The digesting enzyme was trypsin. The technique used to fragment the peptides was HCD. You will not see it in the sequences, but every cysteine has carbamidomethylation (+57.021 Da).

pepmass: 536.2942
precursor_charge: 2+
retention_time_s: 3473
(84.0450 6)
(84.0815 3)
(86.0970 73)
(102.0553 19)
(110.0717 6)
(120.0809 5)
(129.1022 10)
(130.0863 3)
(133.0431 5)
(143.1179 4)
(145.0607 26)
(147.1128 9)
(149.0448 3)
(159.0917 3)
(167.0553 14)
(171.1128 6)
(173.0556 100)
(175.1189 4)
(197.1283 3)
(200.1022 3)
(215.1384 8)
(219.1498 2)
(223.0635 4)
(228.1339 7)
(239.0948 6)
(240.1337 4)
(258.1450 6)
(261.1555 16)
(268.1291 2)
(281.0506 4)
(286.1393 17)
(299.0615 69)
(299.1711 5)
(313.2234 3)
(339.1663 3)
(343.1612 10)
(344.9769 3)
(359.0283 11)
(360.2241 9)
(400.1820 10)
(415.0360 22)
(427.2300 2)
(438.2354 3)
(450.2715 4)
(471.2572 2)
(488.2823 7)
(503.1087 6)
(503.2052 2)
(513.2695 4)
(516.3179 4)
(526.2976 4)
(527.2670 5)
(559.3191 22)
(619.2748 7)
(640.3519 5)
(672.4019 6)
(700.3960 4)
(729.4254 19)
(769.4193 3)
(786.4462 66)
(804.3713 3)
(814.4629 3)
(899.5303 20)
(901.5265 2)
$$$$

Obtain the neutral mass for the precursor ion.
1070.574 Da, which is the difference m/z − 1.00728 multiplied by 2.

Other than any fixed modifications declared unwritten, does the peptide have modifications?
Yes, specifically carbamylation on the N-terminus.

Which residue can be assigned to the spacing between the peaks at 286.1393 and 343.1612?
The observed gap, 57.0219, agrees with the residue mass of glycine (G), 57.0215.

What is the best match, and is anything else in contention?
{"(carb)-EIGGLAQVNK": "very high"}

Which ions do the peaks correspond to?
84.0450 is Imm-E-18 | 84.0815 is Imm-K-17 | 86.0970 is Imm-L/I | 102.0553 is Imm-E | 129.1022 is y1-18 | 130.0863 is y1-17 | 143.1179 is internal IG-28 | 145.0607 is a1 | 147.1128 is y1 | 171.1128 is internal IG | 173.0556 is b1 | 200.1022 is internal AQ | 228.1339 is internal QV | 258.1450 is a2 | 261.1555 is y2 | 268.1291 is b2-18 | 286.1393 is b2 | 299.1711 is internal AQV | 343.1612 is b3 | 360.2241 is y3 | 400.1820 is b4 | 450.2715 is y9^2 | 471.2572 is y4-17 | 488.2823 is y4 | 513.2695 is b5 | 559.3191 is y5 | 672.4019 is y6 | 729.4254 is y7 | 769.4193 is y8-17 | 786.4462 is y8 | 899.5303 is y9

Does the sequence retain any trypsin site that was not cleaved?
Missed cleavages: none.

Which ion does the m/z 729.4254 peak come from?
m/z 729.4254: y7, the last 7 residues (GLAQVNK), charge 1+.